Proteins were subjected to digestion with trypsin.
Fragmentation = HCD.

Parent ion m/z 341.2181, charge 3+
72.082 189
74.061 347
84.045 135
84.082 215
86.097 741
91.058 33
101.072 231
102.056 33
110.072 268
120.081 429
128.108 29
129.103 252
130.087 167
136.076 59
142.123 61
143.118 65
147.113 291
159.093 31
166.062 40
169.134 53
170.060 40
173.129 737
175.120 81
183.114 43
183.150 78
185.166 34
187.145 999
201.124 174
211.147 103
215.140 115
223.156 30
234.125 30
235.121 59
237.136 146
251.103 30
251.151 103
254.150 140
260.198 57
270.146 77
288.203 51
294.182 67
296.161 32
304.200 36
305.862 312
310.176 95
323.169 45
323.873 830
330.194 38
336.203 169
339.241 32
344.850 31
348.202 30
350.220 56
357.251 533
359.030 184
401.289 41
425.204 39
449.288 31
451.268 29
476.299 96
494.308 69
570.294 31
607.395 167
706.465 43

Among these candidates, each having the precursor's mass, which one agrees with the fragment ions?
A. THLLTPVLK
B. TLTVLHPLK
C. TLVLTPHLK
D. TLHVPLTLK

The answer is B, TLTVLHPLK. b and y ions matched: 3 for A, 9 for B, 5 for C and 5 for D.

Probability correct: 99%
Fragment ions: imm. V (72.082) | y1++ (74.061) | imm. K-NH3 (84.082) | imm. L/I (86.097) | imm. H (110.072) | y1-H2O (129.103) | y1-NH3 (130.087) | y1 (147.113) | TV-CO internal (173.129) | TV-H2O internal (183.114) | PL-CO internal (183.150) | a2 (187.145) | TV internal (201.124) | PL internal (211.147) | b2 (215.140) | LH-CO internal (223.156) | HP internal (235.121) | LH internal (251.151) | y2 (260.198) | y5++ (304.200) | y3-H2O (339.241) | LHP internal (348.202) | VLH internal (350.220) | y3 (357.251) | TVLH internal (451.268) | y4-H2O (476.299) | y4 (494.308) | y5 (607.395) | y6 (706.465)